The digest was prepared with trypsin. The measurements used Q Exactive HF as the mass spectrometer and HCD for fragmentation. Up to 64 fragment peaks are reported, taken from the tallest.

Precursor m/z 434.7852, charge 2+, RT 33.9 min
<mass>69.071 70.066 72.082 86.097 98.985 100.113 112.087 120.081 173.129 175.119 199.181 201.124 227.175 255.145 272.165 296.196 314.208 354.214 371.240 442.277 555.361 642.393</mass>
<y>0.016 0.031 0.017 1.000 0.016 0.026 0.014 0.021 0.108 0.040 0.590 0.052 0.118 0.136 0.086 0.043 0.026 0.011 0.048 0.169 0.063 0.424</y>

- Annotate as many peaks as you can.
  175.119 (y1 +R), 371.240 (y3 +VP), 442.277 (y4 +A), 555.361 (y5 +I), 642.393 (y6 +S), 227.175 (b2 +LI), 314.208 (b3 +S), 255.145 (y2-NH3), 354.214 (y3-NH3), 296.196 (b3-H2O), 199.181 (a2), 173.129 (internal IS-CO), 201.124 (internal IS), 70.066 (immonium P), 72.082 (immonium V), 86.097 (immonium L/I), 112.087 (immonium R-NH3)

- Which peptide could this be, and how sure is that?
  LISIAVPR
Probability: 99%

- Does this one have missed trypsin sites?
  None present.

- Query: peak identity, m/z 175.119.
  m/z: 175.119 | Ion: y1 | Description: the last residue (R), charge 1+